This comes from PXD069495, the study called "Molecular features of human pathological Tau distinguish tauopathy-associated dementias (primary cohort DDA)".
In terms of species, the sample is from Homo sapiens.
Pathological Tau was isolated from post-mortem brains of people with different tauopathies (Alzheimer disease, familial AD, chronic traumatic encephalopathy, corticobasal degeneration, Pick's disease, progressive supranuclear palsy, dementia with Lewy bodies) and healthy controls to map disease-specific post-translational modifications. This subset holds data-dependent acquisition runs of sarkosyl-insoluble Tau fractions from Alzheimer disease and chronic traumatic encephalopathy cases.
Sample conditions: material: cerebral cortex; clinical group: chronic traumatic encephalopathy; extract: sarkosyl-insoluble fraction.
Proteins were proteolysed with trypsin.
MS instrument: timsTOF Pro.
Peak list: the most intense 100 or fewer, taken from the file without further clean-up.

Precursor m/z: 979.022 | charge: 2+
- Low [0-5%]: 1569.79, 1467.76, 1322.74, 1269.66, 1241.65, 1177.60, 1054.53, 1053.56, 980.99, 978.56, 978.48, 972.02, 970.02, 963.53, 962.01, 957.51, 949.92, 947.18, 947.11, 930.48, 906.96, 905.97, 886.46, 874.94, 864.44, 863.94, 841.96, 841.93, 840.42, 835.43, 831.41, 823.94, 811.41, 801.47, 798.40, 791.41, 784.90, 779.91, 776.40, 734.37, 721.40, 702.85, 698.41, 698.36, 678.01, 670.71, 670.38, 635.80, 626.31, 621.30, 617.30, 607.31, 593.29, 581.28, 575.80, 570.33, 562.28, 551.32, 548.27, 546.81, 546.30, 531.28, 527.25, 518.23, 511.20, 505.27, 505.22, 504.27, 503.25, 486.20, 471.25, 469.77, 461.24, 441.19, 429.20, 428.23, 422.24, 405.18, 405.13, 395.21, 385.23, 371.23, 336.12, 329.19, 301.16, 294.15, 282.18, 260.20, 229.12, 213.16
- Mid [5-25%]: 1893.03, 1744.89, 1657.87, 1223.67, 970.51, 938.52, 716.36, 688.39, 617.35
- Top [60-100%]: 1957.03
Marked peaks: 260.20 y2; 504.27 y4; 617.35 y5; 688.39 y6; 801.47 y7; 938.52 y8; 1053.56 y9; 1223.67 y11; 1322.74 y12; 1657.87 y15; 1744.89 y16; 213.16 b2; 548.27 b5; 734.37 b7; 791.41 b8; 1269.66 b12; 784.90 b15^2; 905.97 b17^2; 371.23 y3-H2O; 670.38 y6-H2O; 863.94 y16-H2O^2; 282.18 b3-H2O; 617.30 b6-H2O; 716.36 b7-H2O; 886.46 b9-H2O; 840.42 b16-H2O^2; 1241.65 a12; 970.02 precursor-H2O^2; 970.51 precursor-NH3^2; 1957.03 precursor; 336.12 int(STM[Oxidation]); 429.20 int(ALDE); 864.44 y16-H2O^2 isotope
Ranked matches:
1. VISTM[Oxidation]SVGIDHLALDEIK | 0.99
Elemental formula: C85H145N21O29S; Backbone bonds with an ion: 15 of 17; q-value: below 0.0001; Taxon: Homo sapiens; Precursor neutral mass: 1956.029 Da; Stretches of unproven order: V1-I2, T4-M5